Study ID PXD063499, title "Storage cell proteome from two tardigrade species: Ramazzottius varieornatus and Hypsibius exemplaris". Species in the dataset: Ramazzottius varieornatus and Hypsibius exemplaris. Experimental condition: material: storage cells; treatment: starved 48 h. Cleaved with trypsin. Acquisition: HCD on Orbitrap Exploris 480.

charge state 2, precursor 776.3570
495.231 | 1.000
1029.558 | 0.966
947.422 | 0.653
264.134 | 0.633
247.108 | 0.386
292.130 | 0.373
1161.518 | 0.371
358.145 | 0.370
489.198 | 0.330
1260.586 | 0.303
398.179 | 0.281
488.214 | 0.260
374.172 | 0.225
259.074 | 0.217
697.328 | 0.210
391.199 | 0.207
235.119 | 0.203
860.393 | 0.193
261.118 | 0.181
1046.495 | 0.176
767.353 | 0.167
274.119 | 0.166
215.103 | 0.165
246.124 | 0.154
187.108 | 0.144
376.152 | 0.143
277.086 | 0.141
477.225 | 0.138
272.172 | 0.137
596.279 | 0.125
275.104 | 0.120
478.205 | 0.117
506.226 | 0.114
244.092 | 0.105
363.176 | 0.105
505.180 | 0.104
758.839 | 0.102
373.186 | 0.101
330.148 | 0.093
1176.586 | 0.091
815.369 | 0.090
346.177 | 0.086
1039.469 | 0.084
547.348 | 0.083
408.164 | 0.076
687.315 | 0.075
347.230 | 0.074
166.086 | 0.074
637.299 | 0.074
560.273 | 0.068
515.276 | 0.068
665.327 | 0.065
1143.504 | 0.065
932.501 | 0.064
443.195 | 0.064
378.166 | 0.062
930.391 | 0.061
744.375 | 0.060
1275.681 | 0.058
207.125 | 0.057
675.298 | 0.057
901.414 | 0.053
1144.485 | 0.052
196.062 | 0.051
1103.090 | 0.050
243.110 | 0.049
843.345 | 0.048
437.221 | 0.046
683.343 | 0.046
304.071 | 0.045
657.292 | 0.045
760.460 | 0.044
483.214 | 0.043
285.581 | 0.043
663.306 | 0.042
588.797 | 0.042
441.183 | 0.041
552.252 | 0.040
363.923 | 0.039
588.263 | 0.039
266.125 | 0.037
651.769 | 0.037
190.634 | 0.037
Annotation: y2 +QN at 261.118 | y3 +H at 398.179 | y4 +P at 495.231 | y5 +T at 596.279 | y6 +T at 697.328 | y7 +Y at 860.393 | y8 +S at 947.422 | y9 +V at 1046.495 | y10 +D at 1161.518 | y11 +V at 1260.586 | b2 +QY at 292.130 | b3 +V at 391.199 | b4 +D at 506.226 | y2-H2O at 243.110 | y2-NH3 at 244.092 | y4-H2O at 477.225 | y4-NH3 at 478.205 | y8-NH3 at 930.391 | y10-H2O at 1143.504 | y10-NH3 at 1144.485 | b2-H2O at 274.119 | b2-NH3 at 275.104 | b3-H2O at 373.186 | b3-NH3 at 374.172 | b4-H2O at 488.214 | b4-NH3 at 489.198 | b5-NH3 at 588.263 | b6-NH3 at 675.298 | b9-H2O at 1039.469 | b11-H2O++ at 637.299 | a2 at 264.134 | precursor-H2O++ at 767.353 | internal VS at 187.108 | internal PH-CO at 207.125 | internal VD at 215.103 | internal PH at 235.119 | internal HQ at 266.125 | internal PHQ at 363.176 | internal YVD at 378.166
Likeliest peptide: QYVDVSYTTPHQN
Probability correct: 0.99
Other candidates: n/a
Chemical formula: C68H98N18O24
Monoisotopic mass: 1550.7001 Da
Error: -0.4 ppm
Explained intensity: 62%
Bond coverage: 10 of 12
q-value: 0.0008
Protein's organism: Ramazzottius varieornatus
Precursor neutral mass: 1550.699 Da
Peptide ends: one end was not made by the enzyme
Residues the ladder does not order: Q1-Y2, Q12-N13